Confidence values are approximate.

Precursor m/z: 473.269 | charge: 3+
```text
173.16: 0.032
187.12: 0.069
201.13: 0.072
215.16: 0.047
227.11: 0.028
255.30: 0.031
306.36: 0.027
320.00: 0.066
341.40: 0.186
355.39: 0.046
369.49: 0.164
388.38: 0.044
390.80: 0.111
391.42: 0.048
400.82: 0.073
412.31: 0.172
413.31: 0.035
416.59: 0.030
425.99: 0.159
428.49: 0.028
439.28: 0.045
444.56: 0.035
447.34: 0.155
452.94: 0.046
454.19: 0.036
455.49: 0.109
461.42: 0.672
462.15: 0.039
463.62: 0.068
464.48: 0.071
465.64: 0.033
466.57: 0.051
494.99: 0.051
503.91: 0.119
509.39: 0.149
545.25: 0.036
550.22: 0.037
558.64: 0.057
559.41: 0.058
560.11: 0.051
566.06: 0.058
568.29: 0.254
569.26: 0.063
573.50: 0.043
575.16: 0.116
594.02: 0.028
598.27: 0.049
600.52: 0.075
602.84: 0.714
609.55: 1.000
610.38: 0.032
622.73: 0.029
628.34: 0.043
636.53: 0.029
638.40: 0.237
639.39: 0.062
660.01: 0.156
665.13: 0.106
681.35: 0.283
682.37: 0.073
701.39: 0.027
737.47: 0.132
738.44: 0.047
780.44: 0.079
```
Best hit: KVAIPEVLEEYK
How sure: 0.99
Could also be: none found
Mods: none
Chemical formula: C66H108N14O20
Share of listed intensity explained: 35%
Bonds covered: 6 of 11
Precursor neutral mass: 1416.785 Da
What each peak is: 439.28: y3, 568.29: y4, 681.35: y5, 341.40: y5^2, 780.44: y6, 390.80: y6^2, 455.49: y7^2, 503.91: y8^2, 412.31: b4, 509.39: b5, 638.40: b6, 737.47: b7, 369.49: b7^2, 425.99: b8^2, 550.22: y4-H2O, 413.31: b4 M+1, 569.26: y4 M+1, 639.39: b6 M+1, 682.37: y5 M+1, 738.44: b7 M+1

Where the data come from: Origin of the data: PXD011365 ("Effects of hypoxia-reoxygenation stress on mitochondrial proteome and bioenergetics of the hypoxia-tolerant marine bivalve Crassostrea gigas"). Taxonomy: Magallana gigas. The sample: material: gill mitochondria; extract: phosphoprotein-enriched mitochondrial proteins. Digestion protease: trypsin. The fragment scans are low resolution (about ±0.5 m/z).